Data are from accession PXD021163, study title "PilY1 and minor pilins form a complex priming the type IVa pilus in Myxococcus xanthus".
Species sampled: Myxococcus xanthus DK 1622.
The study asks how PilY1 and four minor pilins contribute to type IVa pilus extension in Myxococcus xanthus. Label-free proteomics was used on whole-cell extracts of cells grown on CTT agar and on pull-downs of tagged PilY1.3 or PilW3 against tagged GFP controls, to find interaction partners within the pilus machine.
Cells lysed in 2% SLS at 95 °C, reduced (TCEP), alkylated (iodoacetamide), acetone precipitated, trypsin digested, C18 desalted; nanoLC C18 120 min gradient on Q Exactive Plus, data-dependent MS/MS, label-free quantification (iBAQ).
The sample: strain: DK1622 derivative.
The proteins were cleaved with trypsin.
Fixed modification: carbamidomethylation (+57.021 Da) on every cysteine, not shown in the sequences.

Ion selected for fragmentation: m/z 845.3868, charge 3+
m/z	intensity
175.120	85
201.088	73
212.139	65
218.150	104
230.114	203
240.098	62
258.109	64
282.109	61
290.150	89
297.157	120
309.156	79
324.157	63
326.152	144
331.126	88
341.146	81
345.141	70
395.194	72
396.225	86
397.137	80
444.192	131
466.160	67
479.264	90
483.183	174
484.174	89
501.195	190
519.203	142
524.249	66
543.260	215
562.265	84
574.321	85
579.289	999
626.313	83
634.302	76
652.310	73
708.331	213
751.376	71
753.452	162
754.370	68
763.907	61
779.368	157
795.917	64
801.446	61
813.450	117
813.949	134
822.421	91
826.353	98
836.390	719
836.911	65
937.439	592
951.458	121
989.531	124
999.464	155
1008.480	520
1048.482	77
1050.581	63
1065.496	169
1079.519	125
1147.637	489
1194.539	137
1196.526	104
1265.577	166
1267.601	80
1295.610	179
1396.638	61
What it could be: {"GADSSTPPMPGATVAEQTGAEPGSYR": "probable, 90%"}
Chemical formula: C105H164N30O41S
Monoisotopic mass: 2533.1391 Da
Explained intensity: 52%
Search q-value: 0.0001
Species: Myxococcus xanthus
Stretches of unproven order: G1-S4, S5-T6, P7-V14, P22-Y25
Assignments:
y1: 175.120
int(AE): 201.088
int(QT): 230.114
int(EQ-18): 240.098
int(EQ): 258.109
y5(2+): 290.150
int(PPM): 326.152
b4: 331.126
b6-18: 501.195
b6: 519.203
y10-18(2+): 524.249
y5-17: 562.265
y5: 579.289
y6: 708.331
y7: 779.368
y8: 836.390
y9: 937.439
y20(2+): 1008.480
y10: 1065.496
y11: 1194.539
y12: 1265.577